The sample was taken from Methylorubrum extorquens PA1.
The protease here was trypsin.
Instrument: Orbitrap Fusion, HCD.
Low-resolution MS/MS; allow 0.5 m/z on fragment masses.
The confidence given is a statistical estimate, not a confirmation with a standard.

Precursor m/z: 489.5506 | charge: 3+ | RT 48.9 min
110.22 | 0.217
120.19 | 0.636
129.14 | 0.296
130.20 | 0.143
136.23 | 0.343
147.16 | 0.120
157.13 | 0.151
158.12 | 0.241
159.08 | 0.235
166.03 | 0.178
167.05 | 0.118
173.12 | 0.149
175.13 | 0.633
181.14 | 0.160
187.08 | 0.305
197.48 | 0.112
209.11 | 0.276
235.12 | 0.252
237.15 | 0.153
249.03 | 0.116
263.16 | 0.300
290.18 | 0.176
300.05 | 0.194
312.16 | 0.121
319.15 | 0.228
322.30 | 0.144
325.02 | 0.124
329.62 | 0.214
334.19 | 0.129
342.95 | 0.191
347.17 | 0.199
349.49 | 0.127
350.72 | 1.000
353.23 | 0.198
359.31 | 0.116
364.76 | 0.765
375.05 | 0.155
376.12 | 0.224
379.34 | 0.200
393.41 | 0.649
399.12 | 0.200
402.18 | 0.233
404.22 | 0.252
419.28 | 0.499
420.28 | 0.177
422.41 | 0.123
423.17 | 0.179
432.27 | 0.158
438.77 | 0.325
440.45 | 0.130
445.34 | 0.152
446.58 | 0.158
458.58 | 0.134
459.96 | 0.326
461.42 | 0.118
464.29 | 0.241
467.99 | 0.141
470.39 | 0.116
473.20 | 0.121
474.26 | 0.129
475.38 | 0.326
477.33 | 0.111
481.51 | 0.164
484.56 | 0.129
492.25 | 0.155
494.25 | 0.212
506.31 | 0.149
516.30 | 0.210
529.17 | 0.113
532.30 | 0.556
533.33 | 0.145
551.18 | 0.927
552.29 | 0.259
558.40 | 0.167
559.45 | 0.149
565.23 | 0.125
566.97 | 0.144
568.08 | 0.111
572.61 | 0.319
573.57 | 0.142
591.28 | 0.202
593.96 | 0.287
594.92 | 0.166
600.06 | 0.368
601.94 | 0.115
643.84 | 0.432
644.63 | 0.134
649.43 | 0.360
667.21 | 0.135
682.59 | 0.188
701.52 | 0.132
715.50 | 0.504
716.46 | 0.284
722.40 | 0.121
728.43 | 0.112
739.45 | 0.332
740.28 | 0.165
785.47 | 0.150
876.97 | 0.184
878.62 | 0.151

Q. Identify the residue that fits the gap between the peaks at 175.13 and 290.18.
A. The separation is 115.05, consistent with aspartate (D) at residue mass 115.03.

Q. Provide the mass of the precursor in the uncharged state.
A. Applying (m/z − 1.00728) × 3 yields 1465.630 Da.

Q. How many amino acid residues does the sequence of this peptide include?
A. 13 residues.

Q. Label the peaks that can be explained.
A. [(175.13, "y1+"), (290.18, "y2+"), (494.25, "y4+"), (551.18, "y5+"), (739.45, "y7+"), (438.77, "y8++"), (492.25, "b4+"), (591.28, "b5+"), (728.43, "b6+"), (364.76, "b6++"), (785.47, "b7+"), (393.41, "b7++ or b11+++"), (110.22, "H immonium"), (120.19, "F immonium"), (552.29, "y5+ isotope"), (740.28, "y7+ isotope")]

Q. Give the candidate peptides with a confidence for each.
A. (pyro)-QGWHVHGMGGFDR
Match confidence: 99%
Could also be: -